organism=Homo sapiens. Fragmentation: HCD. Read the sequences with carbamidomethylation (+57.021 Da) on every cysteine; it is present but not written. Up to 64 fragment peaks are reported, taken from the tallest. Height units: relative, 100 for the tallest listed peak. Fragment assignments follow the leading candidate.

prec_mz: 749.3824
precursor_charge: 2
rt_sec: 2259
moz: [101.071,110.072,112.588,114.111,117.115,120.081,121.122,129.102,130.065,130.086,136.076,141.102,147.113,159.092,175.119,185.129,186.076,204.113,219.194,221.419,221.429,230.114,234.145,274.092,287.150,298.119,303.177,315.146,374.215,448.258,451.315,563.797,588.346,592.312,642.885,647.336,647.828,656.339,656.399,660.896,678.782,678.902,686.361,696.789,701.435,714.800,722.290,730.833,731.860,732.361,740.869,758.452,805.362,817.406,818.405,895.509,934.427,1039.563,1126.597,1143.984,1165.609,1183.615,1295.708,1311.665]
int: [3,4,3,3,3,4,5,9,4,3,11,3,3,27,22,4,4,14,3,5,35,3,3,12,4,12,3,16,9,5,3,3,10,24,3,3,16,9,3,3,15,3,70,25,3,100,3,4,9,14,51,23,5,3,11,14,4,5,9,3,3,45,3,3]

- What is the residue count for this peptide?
  14 residues long.

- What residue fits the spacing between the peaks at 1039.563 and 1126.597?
  The two peaks differ by 87.034; this matches serine (S), residue mass 87.032.

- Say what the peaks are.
  175.119 (y1+ +R) | 303.177 (y2+ +Q) | 374.215 (y3+ +A) | 588.346 (y5+ +TI) | 701.435 (y6+ +L) | 758.452 (y7+ +G) | 895.509 (y8+ +H) | 448.258 (y8++) | 1039.563 (y10+ +GS) | 1126.597 (y11+ +S) | 563.797 (y11++) | 1183.615 (y12+ +G) | 592.312 (y12++) | 1311.665 (y13+ +Q) | 656.339 (y13++) | 315.146 (b2+ +WQ) | 1165.609 (y12-H2O+) | 647.336 (y13-H2O++) | 647.828 (y13-NH3++) | 298.119 (b2-NH3+) | 287.150 (a2+) | 740.869 (precursor-NH3++) | 185.129 (int. IA) | 101.071 (Imm-Q) | 110.072 (Imm-H) | 159.092 (Imm-W)

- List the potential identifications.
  {"WQGSGSHGLTIAQR": 0.99}

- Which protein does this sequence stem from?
  Neuroblast differentiation-associated protein AHNAK (AHNAK, Q09666), residues 15 to 28.